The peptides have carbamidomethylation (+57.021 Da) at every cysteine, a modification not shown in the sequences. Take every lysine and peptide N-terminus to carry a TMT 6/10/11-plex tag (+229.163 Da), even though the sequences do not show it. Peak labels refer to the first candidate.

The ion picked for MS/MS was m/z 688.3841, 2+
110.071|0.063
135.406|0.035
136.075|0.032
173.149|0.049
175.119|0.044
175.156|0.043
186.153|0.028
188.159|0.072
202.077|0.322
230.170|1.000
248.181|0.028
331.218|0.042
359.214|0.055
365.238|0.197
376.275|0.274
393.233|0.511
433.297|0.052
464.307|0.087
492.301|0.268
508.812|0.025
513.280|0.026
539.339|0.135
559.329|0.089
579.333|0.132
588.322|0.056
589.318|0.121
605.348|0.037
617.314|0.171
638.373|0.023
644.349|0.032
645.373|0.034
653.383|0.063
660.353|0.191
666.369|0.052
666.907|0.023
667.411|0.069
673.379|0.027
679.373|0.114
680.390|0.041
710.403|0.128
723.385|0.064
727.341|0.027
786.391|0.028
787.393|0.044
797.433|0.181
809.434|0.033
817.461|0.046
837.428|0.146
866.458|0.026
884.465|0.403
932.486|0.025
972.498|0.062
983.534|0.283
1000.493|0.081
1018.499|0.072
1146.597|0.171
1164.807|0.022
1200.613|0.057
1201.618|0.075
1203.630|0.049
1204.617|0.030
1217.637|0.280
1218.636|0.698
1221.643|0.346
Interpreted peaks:
136.075 → imm. Y
230.170 → tag ion
365.238 → a1+
376.275 → y1+
393.233 → b1+
464.307 → a2+
492.301 → b2+
539.339 → y2+
579.333 → b3+
638.373 → a4+
653.383 → y3+
666.369 → b4+
679.373 → precursor-H2O++
710.403 → y4+
723.385 → b5+
797.433 → y5+
809.434 → a6+
837.428 → b6+
866.458 → y6-H2O+
884.465 → y6+
972.498 → a7+
983.534 → y7+
1000.493 → b7+
Peptide: YVSSGNYK - 99%
PTMs: only the fixed ones | Formula: C57[13C]8H100N12[15N]2O18 | Calculated mass: 1374.7549 Da | Mass error: -0.9 ppm | Order not fixed by the main ion series: none

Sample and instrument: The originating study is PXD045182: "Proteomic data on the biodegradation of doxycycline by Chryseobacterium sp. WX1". Species of origin: Chryseobacterium sp. P567. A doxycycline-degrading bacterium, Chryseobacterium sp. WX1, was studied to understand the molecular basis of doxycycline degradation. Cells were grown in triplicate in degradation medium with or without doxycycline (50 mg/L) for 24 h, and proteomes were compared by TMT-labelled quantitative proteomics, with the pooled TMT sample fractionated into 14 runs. Sample details: strain: WX1; material: cells; time: 24 h; medium: doxycycline degradation medium. Digested with trypsin. Mass spectrometer Orbitrap Exploris 480, fragmentation HCD.